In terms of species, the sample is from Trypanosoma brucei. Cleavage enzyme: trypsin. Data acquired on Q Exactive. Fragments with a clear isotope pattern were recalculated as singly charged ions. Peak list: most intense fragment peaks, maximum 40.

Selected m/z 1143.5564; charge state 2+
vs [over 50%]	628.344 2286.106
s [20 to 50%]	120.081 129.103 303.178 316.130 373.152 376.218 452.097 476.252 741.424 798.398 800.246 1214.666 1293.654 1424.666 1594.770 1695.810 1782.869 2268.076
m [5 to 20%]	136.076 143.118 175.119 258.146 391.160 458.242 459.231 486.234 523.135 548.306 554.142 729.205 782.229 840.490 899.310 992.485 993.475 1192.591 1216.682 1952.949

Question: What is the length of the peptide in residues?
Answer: It has 21 residues.

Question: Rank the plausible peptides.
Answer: EGFGISTGLMTTVH[Carbamidomethyl]SYTATQK (90%)

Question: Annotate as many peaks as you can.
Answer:
- 120.081: imm(F)
- 129.103: y1-H2O+
- 136.076: imm(Y)
- 258.146: y2-NH3+
- 316.130: b3-H2O+
- 373.152: b4-H2O+
- 376.218: y3+
- 391.160: b4+
- 486.234: b5-H2O+
- 548.306: y5+
- 798.398: y7+
- 992.485: y8+
- 993.475: b10+
- 1192.591: y10+
- 1293.654: y11+
- 1424.666: y12+
- 1594.770: y14+
- 1695.810: y15+
- 1782.869: y16+
- 1952.949: y18+
- 2286.106: prec+

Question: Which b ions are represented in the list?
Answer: b4 and b10.

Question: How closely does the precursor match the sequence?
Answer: Error in ppm: -0.7 (calculated m/z 1143.5572).

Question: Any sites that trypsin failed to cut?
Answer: Count: 0.